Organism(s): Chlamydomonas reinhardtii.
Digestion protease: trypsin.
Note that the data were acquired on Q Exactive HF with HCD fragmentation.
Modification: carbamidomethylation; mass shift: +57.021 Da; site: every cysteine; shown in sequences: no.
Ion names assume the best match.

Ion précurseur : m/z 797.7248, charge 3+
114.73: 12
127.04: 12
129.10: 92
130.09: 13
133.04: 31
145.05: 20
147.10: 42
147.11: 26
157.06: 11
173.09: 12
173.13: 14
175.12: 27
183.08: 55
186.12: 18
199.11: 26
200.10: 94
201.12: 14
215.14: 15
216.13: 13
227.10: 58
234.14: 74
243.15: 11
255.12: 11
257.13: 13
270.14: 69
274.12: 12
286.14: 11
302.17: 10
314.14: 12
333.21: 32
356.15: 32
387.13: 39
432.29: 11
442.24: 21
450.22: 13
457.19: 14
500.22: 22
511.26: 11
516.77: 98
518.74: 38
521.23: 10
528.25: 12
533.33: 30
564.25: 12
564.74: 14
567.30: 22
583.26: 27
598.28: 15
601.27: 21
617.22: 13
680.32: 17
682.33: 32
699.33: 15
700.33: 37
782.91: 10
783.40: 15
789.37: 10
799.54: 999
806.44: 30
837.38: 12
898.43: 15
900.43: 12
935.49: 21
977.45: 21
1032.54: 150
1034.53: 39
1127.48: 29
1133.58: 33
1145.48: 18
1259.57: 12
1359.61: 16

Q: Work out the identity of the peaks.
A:
mz,ion
147.11,y1
234.14,y2
333.21,y3
432.29,y4
533.33,y5
806.44,y7
935.49,y8
1032.54,y9
516.77,y9(2+)
1133.58,y10
567.30,y10(2+)
200.10,b2
257.13,b3
314.14,b4
442.24,b5
898.43,b9
1145.48,b11
1359.61,b13
680.32,b13(2+)
129.10,y1-18
130.09,y1-17
216.13,y2-18
789.37,y14-17(2+)
183.08,b2-17
1127.48,b11-18
564.25,b11-18(2+)
564.74,b11-17(2+)
243.15,internal GGK
302.17,internal SLT
356.15,internal PEE
387.13,internal PEC
457.19,internal PEET
500.22,internal PECL
601.27,internal PECLT
617.22,internal PEETC
700.33,internal PECLTV
133.04,immonium C(cam)

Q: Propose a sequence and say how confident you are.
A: AQGGKPEETCSLTPECLTVVSK, 99%